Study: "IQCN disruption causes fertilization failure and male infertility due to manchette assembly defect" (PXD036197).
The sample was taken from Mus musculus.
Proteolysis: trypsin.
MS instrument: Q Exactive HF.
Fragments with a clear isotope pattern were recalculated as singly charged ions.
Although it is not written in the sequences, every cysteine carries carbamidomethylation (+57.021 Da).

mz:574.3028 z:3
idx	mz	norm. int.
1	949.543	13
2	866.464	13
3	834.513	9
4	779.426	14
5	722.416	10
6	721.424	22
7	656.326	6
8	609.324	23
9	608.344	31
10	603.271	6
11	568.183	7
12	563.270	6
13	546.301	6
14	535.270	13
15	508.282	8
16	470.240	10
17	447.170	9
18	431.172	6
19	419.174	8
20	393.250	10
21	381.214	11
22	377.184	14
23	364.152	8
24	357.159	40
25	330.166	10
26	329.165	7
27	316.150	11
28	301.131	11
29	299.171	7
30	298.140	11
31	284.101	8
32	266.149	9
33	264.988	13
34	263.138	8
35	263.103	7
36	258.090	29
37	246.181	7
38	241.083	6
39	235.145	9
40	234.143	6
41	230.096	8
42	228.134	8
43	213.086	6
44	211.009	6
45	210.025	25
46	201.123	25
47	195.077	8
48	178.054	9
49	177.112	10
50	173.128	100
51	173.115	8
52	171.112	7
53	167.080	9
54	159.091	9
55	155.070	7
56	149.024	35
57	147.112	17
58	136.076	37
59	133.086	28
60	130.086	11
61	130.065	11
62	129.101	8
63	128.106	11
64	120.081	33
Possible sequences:
1. SIPCVLGQSGITDFVK (prob. 0.99)
Modified residues: only the fixed ones | Chemical formula: C76H125N19O24S | Precursor error: +0.0 ppm | Measured neutral mass: 1719.887 Da | Peptide ends: one end was not made by the enzyme | Order not fixed by the main ion series: S1-I2, P3-Q8
Annotation: {"imm. F": 120.081, "y1-H2O+": 129.101, "y1-NH3+": 130.086, "y1+": 147.112, "a2+": 173.128, "b2+": 201.123, "y2+": 246.181, "int(LGQ)": 299.171, "int(ITD)": 330.166, "int(PCV)": 357.159, "int(TDF)": 364.152, "y7-H2O++": 381.214, "y3+": 393.250, "int(IPCV)": 470.240, "y4+": 508.282, "y5+": 609.324, "y6+": 722.416, "y7+": 779.426, "y8+": 866.464}